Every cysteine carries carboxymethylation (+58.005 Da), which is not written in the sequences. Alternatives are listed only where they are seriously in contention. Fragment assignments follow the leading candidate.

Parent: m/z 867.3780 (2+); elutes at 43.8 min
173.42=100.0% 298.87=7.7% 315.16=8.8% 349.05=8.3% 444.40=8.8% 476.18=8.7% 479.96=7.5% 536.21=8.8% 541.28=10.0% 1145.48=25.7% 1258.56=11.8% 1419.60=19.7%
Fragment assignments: 541.28 y5; 1145.48 y10; 1258.56 y11; 1419.60 y12; 315.16 b3; 476.18 b4
Interpretation: NSLCIENSCIAAHDK (90%)
Elemental formula: C69H112N20O28S2 | Monoisotopic mass: 1732.7396 Da | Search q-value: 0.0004 | Source protein: Transforming growth factor-beta-induced protein ig-h3 (TGFBI, Q15582) | Residues: 470-484 | Neutral mass: 1732.741 Da | Order taken from the database: N1-L3, E6-I10, A11-K15

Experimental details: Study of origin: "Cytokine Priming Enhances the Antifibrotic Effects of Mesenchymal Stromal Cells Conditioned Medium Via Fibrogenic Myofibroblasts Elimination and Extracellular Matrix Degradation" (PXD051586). Species sampled: Homo sapiens. Conditions of this sample: strain: adipose-derived mesenchymal stromal cells; material: conditioned medium; treatment: none (resting); extract: proteins retained on 3 kDa filter. For digestion, trypsin was used. Mass spectrometer used: Orbitrap Fusion.